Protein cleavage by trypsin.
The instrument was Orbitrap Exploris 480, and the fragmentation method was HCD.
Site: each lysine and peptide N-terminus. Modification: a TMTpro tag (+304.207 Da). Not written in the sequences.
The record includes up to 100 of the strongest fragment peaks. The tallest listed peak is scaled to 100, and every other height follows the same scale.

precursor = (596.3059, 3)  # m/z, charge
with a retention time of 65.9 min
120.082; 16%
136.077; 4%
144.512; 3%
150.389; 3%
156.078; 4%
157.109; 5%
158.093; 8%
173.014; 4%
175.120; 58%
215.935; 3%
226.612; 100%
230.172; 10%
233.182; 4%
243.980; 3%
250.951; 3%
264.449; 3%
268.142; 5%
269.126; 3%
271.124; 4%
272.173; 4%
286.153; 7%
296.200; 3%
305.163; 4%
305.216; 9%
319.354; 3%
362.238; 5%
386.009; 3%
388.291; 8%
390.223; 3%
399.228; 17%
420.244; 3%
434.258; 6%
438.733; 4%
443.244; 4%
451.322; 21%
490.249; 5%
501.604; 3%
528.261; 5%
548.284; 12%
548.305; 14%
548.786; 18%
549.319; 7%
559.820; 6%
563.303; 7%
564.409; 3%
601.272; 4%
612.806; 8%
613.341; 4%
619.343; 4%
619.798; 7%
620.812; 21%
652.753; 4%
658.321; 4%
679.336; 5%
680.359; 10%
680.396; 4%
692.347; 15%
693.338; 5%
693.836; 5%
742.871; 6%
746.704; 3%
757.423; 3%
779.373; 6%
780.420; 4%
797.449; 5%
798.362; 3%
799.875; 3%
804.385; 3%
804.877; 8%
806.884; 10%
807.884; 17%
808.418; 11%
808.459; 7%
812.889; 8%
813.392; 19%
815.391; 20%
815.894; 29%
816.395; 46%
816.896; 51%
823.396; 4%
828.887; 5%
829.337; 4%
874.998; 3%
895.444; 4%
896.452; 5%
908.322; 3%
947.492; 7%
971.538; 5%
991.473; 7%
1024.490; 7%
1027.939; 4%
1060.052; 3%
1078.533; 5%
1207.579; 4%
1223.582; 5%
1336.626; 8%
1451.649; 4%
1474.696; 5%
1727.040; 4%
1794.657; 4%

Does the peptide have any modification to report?
No, there is none to report.

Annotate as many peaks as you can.
175.120 = y1 | 549.319 = y4 | 680.359 = y5 | 808.418 = y6 | 548.284 = y8^2 | 612.806 = y9^2 | 434.258 = b1 | 563.303 = b2 | 692.347 = b3 | 490.249 = b5^2 | 619.798 = b7^2 | 693.338 = b8^2 | 742.871 = b9^2 | 157.109 = y1-18 | 158.093 = y1-17 | 286.153 = y2-17 | 947.492 = y7-17 | 1078.533 = y8-17 | 1207.579 = y9-17 | 1336.626 = y10-17 | 120.082 = imm(F) | 305.216 = cleaved tag | 693.836 = b8^2 M+1

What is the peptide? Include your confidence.
- EEEMRQMFVQR, almost certain

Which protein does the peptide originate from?
Septin-6 (Septin6, Q9R1T4), residues 339 to 349.